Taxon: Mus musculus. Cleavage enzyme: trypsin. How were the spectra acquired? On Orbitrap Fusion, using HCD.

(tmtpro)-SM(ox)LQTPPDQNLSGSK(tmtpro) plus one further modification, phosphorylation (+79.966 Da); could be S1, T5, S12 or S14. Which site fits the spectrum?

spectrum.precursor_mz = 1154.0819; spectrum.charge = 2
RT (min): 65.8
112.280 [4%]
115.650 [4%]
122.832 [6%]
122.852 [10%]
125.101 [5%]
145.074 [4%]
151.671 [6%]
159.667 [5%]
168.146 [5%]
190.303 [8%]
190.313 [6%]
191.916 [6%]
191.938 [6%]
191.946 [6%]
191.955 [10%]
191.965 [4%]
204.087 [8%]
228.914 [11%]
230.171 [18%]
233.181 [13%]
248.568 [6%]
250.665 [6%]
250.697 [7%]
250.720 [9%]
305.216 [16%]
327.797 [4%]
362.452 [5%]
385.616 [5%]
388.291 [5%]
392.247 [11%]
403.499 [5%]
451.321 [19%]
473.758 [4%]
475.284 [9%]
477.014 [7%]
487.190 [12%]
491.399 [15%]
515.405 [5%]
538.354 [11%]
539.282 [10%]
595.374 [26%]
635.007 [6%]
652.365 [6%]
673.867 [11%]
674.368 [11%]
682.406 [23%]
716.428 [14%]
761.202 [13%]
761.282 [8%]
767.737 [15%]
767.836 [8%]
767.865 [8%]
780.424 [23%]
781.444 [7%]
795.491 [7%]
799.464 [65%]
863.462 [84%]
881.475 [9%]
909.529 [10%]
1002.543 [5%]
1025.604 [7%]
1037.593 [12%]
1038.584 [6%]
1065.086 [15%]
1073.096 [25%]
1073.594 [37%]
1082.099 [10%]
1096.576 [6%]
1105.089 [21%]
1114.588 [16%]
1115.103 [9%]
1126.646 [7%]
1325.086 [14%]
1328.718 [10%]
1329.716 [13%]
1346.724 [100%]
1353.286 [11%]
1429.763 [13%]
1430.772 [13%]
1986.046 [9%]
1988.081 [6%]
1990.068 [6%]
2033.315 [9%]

The modified residue is T5: (tmtpro)-SM(ox)LQT(ph)PPDQNLSGSK(tmtpro). Checked against b1 at 392.247, b2 at 539.282 and b4 at 780.424: T5 fits, no fit for S1. Supporting ion data: y4 at 682.406, y7 at 1037.593 and y10 at 1346.724. Fit: T5, not S12. Take y3 at 595.374, y4 at 682.406 and y10 at 1346.724: this evidence fits T5 and not S14.

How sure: very high
Annotation:
y1 451.321
y2 538.354
y3 595.374
y4 682.406
y5 795.491
y6 909.529
y7 1037.593
y10 1346.724
y10^2+ 673.867
b1 392.247
b2 539.282
b3 652.365
b4 780.424
y10-H2O 1328.718
y11-H3PO4 1429.763
b2-CH4SO 475.284
b4-CH4SO 716.428
b5-H3PO4 863.462
parent-H3PO4^2+ 1105.089
cleaved tag 305.216
y10^2+ 13C 674.368
y10-H2O 13C 1329.716
y11-H3PO4 13C 1430.772